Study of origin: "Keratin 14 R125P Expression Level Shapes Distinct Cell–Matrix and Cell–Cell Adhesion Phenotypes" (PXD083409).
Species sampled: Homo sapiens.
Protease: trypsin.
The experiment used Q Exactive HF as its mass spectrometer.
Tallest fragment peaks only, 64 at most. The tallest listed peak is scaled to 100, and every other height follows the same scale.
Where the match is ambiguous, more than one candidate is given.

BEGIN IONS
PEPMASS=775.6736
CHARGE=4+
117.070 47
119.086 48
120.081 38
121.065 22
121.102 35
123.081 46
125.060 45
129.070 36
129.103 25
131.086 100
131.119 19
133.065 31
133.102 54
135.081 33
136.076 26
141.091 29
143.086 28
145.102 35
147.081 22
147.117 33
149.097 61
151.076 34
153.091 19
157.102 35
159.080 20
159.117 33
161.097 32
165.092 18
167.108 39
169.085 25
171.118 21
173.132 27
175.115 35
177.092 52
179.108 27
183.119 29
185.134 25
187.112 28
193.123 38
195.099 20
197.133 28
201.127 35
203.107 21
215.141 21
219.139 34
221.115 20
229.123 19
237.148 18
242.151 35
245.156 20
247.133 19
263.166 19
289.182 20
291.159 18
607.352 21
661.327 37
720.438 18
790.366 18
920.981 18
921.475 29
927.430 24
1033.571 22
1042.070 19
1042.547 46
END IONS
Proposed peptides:
1) VPPEIALQQGLLNNAILQFLHEPSSNTR (prob. 90%)
Monoisotopic mass: 3098.6513 Da
Intensity explained: 12%
Bond coverage: 7 of 27
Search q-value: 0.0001
Protein: Isoform 3 of Dystonin (DST, Q03001-3)
Location: 2263-2290
Species: Homo sapiens
Residues whose order the peaks leave open: V1-A6, Q8-G10, N13-L20, P23-R28
Peak identities: 120.081 immonium F | 607.352 b(6) | 661.327 y(6) | 720.438 b(7) | 790.366 y(7) | 920.981 y(16)²⁺ | 921.475 y(16)²⁺ isotope | 927.430 y(8) | 1033.571 b(10)